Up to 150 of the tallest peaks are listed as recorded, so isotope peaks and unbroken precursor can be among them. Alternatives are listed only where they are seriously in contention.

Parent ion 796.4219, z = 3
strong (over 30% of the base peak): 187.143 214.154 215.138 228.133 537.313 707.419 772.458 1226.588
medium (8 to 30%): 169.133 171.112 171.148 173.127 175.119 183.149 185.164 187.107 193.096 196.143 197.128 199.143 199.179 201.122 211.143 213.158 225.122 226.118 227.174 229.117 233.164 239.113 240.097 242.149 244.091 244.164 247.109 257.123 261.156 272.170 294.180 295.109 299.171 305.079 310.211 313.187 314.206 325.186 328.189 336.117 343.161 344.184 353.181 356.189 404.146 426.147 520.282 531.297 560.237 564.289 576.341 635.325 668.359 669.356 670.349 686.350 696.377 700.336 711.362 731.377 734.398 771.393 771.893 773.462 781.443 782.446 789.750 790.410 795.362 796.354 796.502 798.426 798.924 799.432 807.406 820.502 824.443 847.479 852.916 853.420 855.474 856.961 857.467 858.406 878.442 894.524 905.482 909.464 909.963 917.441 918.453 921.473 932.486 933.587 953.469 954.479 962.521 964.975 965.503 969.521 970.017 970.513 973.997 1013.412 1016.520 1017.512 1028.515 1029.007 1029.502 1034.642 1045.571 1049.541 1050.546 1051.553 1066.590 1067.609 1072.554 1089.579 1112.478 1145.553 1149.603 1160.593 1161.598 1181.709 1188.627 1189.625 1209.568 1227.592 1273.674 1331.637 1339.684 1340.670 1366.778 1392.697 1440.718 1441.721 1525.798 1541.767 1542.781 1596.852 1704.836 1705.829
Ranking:
#1 TLVQQLYTTLC[Carbamidomethyl]IEQH[Carbamidomethyl]QLNK: 70%
Marked peaks: a2 187.143, b2-H2O 197.128, b2 215.138, y2 261.156, b3 314.206, QH[Carbamidomethyl]QL internal 564.289, y10²⁺ 670.349, y5 696.377, y12²⁺ 771.393, y12²⁺+i 771.893, precursor-H2O³⁺ 790.410, y6-NH3 807.406, y6 824.443, y13²⁺ 852.916, y13²⁺+i 853.420, y14²⁺ 909.464, y14²⁺+i 909.963, y7 953.469, y7+i 954.479, y15-NH3²⁺ 964.975, y16-H2O²⁺ 1028.515, y8-NH3 1049.541, y9-NH3 1209.568, y9 1226.588, y9+i 1227.592, y10 1339.684, y11 1440.718, y11+i 1441.721, y12 1541.767, y12+i 1542.781, y13 1704.836, y13+i 1705.829

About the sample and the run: Derived from Mus musculus. Sample conditions: genotype: wild type. The digest was prepared with trypsin. Tandem mass spectra were obtained on Q Exactive Plus by means of HCD fragmentation.